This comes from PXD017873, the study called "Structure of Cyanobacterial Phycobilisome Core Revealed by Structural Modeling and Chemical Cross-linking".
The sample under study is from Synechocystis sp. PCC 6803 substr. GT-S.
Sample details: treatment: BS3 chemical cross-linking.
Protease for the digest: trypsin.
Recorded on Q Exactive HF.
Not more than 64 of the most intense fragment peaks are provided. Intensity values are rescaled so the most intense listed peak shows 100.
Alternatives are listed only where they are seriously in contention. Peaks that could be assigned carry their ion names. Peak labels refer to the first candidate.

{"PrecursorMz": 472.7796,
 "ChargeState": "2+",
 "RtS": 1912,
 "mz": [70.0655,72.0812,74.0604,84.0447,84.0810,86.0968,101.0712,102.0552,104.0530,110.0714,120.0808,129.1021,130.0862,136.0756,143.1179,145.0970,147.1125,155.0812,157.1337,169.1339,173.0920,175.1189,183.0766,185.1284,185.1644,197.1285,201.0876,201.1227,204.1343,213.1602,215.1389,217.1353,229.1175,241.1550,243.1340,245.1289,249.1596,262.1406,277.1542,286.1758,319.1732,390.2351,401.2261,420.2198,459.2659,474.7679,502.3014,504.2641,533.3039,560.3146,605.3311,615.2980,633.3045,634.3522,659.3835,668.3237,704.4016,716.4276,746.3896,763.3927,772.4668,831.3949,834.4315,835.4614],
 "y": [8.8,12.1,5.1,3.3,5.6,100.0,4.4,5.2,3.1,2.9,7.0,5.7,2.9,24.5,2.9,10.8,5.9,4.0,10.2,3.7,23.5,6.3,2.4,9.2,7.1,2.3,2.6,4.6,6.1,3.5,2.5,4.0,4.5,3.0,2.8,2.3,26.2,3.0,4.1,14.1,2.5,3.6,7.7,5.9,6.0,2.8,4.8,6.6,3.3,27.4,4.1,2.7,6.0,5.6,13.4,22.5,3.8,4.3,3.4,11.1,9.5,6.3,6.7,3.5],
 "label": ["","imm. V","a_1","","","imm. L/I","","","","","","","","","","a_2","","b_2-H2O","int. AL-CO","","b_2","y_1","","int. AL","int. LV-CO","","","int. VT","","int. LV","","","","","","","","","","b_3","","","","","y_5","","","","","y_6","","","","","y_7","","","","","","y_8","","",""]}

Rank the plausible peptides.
{"TALVTGGGIR": "confident, 99%"}